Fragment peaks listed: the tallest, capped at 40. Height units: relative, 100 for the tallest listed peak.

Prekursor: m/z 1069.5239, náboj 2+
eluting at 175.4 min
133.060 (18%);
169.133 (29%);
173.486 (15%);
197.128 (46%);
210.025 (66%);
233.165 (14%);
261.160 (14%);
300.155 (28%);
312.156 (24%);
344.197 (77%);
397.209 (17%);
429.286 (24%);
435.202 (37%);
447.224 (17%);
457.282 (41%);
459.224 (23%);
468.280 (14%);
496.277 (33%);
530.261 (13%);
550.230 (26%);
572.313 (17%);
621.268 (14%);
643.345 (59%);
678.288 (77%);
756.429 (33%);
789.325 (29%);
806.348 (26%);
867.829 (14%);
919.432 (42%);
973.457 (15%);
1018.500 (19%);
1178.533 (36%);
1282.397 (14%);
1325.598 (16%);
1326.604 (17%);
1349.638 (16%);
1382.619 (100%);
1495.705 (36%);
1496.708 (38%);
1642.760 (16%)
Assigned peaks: 435.202: y4; 550.230: y5 +D; 621.268: y6 +A; 678.288: y7 +G; 806.348: y8 +Q; 919.432: y9 +L; 1018.500: y10 +V; 1178.533: y11 +C[Carbamidomethyl]; 1325.598: y12 +F; 1382.619: y13 +G; 1495.705: y14 +I; 1642.760: y15 +F; 300.155: b3 +LAD; 397.209: b4 +P; 496.277: b5 +V; 643.345: b6 +F; 756.429: b7 +I; 789.325: y8-NH3; 468.280: a5; 169.133: int(PV-CO); 197.128: int(PV); 233.165: int(FI-CO); 261.160: int(FI); 312.156: int(DPV); 344.197: int(PVF); 457.282: int(PVFI); 459.224: int(DPVF); 1326.604: y12 isotope; 1496.708: y14 isotope
Candidate sequences:
1) LADPVFIGFC[Carbamidomethyl]VLQGADC[Carbamidomethyl]GAK (confident)
Modifications: carbamidomethylation on C10 and carbamidomethylation on C17 | Mass error: -0.2 ppm | Share of listed intensity explained: 81% | Backbone bonds with an ion: 14 of 19 | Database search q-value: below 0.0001 | Source protein: UDP-N-acetylhexosamine pyrophosphorylase-like protein 1 (Uap1l1, Q3TW96) | Stretches of unproven order: L1-D3, C17-K20

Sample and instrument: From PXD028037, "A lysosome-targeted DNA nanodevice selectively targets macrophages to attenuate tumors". Derived from Mus musculus. Peptides were generated by digestion with trypsin. Fragmentation by HCD; spectra measured on Orbitrap Fusion Lumos.